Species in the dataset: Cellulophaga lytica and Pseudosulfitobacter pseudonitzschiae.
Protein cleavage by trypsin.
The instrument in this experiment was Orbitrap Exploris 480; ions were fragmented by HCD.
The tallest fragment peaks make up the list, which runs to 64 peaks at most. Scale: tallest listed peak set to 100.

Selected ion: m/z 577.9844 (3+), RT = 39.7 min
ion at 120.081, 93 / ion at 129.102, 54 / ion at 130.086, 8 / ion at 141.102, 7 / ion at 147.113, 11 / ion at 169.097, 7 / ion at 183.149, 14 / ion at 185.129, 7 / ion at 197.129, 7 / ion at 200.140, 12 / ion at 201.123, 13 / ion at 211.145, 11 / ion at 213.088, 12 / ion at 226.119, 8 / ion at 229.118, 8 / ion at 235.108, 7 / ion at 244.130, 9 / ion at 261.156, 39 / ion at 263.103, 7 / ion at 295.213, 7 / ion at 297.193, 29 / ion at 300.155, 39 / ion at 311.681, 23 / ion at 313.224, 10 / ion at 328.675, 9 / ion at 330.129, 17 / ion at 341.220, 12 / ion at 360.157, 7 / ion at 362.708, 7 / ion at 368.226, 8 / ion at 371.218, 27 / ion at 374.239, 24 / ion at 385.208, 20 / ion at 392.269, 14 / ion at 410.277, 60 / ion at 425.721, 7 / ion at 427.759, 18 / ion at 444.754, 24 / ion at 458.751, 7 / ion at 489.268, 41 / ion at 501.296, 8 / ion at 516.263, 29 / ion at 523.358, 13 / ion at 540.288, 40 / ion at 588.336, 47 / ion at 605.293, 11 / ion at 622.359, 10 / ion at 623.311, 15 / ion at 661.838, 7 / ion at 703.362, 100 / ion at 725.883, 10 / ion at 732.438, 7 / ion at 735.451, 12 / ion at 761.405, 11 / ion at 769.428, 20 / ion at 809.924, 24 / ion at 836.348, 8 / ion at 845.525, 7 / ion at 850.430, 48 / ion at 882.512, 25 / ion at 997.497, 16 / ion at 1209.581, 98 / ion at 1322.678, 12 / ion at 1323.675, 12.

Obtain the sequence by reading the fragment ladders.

Precursor neutral mass is 1730.931 Da (m/z 577.9844, charge state 3+).

The y ions, taken from the C-terminus, build up from water plus a proton (19.018):
y1 147.113: +128.095 = K
y2 261.156: +114.043 = N
y3 374.239: +113.083 = L/I
y4 489.268: +115.029 = D
y5 588.336: +99.068 = V
y6 703.362: +115.026 = D
y7 850.430: +147.068 = F
y8 997.497: +147.067 = F
y10 1209.581: +212.084 = a gap that could be D + P
y11 1322.678: +113.097 = L/I
How far from the last y ion to MH+? 409.26 = a gap, not read here

b ions read from the N-terminal end; the starting point is a proton (1.007):
b2 211.145: +210.138 = a gap that could be L/I + P
b4 410.277: +199.132 = a gap that could be A + K
b5 523.358: +113.081 = L/I
b7 735.451: +212.093 = a gap that could be D + P
b8 882.512: +147.061 = F

Result: {210.138}{199.132}L{212.093}FFDVDLNK, incomplete where a mass is shown. L is written for L/I.

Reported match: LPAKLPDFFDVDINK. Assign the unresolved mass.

LP accounts for the 210.138 gap (calc. 210.137).
AK accounts for the 199.132 gap (calc. 199.132).
PD accounts for the 212.093 gap (calc. 212.080).
Whole peptide: calculated 1730.924 Da, measured 1730.931.

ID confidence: very strong
Peak annotations:
- Imm-F, 120.08
- y1-H2O, 129.10
- y1-NH3, 130.09
- int PA-CO, 141.10
- y1, 147.11
- int PA, 169.10
- a2, 183.15
- b4-NH3++, 197.13
- int AK, 200.14
- int DI-CO, 201.12
- b2, 211.15
- int PD, 213.09
- int DI, 229.12
- int DF-CO, 235.11
- y2-NH3, 244.13
- y2, 261.16
- int DF, 263.10
- int PAK, 297.19
- int AKL, 313.22
- int DVD, 330.13
- int PDF, 360.16
- b7++, 368.23
- y3, 374.24
- b4-H2O, 392.27
- b4, 410.28
- y7++, 425.72
- y4, 489.27
- b5, 523.36
- y14+++, 540.29
- y5, 588.34
- y10++, 605.29
- int PAKLPD, 622.36
- y11++, 661.84
- y6, 703.36
- y12++, 725.88
- b7, 735.45
- y13++, 761.41
- y14++, 809.92
- y7, 850.43
- b8, 882.51
- y8, 997.50
- y10, 1209.58
- y11, 1322.68
- y11 13C, 1323.68